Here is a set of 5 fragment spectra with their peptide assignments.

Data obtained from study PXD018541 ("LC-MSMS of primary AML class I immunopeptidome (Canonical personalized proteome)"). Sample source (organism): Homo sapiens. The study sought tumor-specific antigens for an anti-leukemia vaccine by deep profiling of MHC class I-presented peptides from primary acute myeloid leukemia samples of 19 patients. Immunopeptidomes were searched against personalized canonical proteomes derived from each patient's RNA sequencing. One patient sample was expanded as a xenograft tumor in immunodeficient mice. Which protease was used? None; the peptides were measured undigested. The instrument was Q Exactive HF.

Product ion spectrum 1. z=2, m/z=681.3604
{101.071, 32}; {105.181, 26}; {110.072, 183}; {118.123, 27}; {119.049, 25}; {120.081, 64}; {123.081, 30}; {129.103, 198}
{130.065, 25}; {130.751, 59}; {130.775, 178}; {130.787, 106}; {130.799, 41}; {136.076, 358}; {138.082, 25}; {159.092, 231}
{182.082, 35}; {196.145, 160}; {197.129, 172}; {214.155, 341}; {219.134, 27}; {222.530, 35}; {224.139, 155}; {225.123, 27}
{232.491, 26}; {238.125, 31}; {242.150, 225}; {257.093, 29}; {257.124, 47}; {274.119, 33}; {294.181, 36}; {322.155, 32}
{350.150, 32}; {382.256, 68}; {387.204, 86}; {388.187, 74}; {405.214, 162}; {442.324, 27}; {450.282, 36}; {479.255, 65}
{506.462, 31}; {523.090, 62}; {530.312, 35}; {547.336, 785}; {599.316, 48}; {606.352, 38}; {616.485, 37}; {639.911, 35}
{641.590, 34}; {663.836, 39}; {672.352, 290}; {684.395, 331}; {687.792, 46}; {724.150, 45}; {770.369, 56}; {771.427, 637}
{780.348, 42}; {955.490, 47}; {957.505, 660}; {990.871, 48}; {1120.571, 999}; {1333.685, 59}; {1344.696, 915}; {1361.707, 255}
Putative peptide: QLYWSHPRKF
Est. probability: 99%
Mass error: +1.6 ppm
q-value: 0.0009
Protein's organism: Homo sapiens
Fragment matches: 101.071 [a1] | 110.072 [imm(H)] | 120.081 [imm(F)] | 136.076 [imm(Y)] | 159.092 [imm(W)] | 214.155 [a2] | 224.139 [b2-H2O] | 225.123 [b2-NH3] | 242.150 [b2] | 274.119 [int WS] | 294.181 [y2] | 322.155 [int YW-CO] | 350.150 [int YW] | 382.256 [int PRK] | 387.204 [b3-H2O] | 388.187 [b3-NH3] | 405.214 [b3] | 450.282 [y3] | 479.255 [y7 2+] | 530.312 [y4-NH3] | 547.336 [y4] | 672.352 [prec-H2O 2+] | 684.395 [y5] | 771.427 [y6] | 957.505 [y7] | 1120.571 [y8] | 1361.707 [prec]

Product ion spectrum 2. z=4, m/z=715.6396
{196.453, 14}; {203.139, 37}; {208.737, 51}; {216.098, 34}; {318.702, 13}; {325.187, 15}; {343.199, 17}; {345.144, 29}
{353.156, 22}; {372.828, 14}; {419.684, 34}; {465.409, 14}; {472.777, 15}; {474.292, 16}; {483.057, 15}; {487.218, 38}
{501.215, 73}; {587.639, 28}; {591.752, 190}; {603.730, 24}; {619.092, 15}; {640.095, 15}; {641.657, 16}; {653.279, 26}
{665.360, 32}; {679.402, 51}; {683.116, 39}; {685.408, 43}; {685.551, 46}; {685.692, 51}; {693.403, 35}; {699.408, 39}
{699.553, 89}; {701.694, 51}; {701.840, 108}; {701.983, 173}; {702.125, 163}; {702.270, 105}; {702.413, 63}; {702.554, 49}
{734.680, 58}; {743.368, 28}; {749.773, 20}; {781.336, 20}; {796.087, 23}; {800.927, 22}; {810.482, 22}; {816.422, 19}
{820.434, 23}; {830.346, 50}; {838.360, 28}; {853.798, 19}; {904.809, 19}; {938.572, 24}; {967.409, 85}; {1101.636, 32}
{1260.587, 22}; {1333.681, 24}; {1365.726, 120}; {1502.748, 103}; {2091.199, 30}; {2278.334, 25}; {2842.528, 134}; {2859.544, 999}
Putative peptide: RSHRRDQKWHDKQYKKAHLGTAL
Est. probability: 90%
Mass error: +0.6 ppm
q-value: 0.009
Protein's organism: Homo sapiens
Fragment matches: 203.139 [y2] | 343.199 [y4-H2O] | 474.292 [y5] | 679.402 [y12 2+] | 693.403 [b5] | 743.368 [b11-NH3 2+] | 796.087 [b18 3+] | 810.482 [y8] | 938.572 [y9] | 1101.636 [y10] | 1502.748 [b11] | 2859.544 [prec]

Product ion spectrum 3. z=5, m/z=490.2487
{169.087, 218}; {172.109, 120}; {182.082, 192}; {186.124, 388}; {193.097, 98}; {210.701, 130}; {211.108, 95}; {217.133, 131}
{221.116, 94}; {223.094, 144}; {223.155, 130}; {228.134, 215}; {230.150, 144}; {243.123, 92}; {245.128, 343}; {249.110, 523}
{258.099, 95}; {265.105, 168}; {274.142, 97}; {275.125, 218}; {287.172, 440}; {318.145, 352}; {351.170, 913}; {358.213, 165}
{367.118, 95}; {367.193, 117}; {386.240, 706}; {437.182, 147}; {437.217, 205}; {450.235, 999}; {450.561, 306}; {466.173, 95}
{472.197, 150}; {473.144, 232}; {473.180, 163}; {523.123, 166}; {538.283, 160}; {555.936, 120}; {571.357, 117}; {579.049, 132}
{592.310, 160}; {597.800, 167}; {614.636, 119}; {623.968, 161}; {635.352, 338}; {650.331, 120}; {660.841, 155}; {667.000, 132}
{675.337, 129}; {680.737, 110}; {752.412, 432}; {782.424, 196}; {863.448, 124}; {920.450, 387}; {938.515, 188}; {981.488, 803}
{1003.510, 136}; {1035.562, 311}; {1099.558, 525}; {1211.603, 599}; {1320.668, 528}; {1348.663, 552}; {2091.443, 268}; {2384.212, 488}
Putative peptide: HHRINFDKYHPGYFGKVGM[+15.9949]K
Est. probability: 90%
Mass error: -1.9 ppm
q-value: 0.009
Protein's organism: Homo sapiens
Fragment matches: 230.150 [y2-CH4SO] | 275.125 [b2] | 287.172 [y3-CH4SO] | 318.145 [int PGY] | 351.170 [y3] | 367.193 [y10 3+] | 386.240 [y4-CH4SO] | 450.235 [y4] | 555.936 [b13 3+] | 571.357 [y6-CH4SO] | 597.800 [b9-NH3 2+] | 623.968 [b15 3+] | 635.352 [y6] | 650.331 [int PGYFGK] | 782.424 [y7] | 920.450 [b7] | 1035.562 [y10-CH4SO] | 1099.558 [y10] | 1211.603 [b9] | 1320.668 [a10] | 1348.663 [b10]

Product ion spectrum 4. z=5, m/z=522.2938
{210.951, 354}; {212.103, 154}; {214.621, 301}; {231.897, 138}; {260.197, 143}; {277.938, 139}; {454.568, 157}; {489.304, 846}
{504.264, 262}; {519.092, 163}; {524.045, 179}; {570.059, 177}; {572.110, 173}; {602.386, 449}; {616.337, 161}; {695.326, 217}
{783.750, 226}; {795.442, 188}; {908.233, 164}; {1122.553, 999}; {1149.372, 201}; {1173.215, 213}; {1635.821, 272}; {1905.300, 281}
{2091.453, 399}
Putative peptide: RRDQKWHDKQYKKAHLGTALK
Est. probability: 90%
Mass error: +0.8 ppm
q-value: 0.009
Protein's organism: Homo sapiens
Fragment matches: 214.621 [b3 2+] | 260.197 [y2] | 489.304 [y5] | 504.264 [b7 2+] | 602.386 [y6] | 1122.553 [b8]

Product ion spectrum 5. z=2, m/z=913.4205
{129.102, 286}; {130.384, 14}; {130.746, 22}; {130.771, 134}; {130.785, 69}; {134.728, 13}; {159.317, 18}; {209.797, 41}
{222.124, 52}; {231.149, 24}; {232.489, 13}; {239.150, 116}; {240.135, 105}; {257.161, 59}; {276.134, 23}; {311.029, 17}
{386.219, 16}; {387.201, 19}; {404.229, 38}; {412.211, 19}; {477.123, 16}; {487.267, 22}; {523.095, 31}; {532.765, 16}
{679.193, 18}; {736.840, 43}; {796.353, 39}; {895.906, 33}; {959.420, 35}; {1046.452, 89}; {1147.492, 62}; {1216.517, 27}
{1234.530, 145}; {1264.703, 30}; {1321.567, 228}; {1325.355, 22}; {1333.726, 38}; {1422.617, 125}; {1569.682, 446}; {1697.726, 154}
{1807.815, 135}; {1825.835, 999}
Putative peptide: KQFTSSTSYNRGDSTF
Est. probability: 99%
Mass error: -0.8 ppm
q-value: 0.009
Protein's organism: Homo sapiens
Fragment matches: 239.150 [b2-H2O] | 240.135 [b2-NH3] | 257.161 [b2] | 276.134 [int QF] | 386.219 [b3-H2O] | 387.201 [b3-NH3] | 404.229 [b3] | 487.267 [b4-H2O] | 736.840 [b13 2+] | 796.353 [y7] | 959.420 [y8] | 1046.452 [y9] | 1147.492 [y10] | 1216.517 [y11-H2O] | 1234.530 [y11] | 1321.567 [y12] | 1422.617 [y13] | 1569.682 [y14] | 1697.726 [y15] | 1825.835 [prec]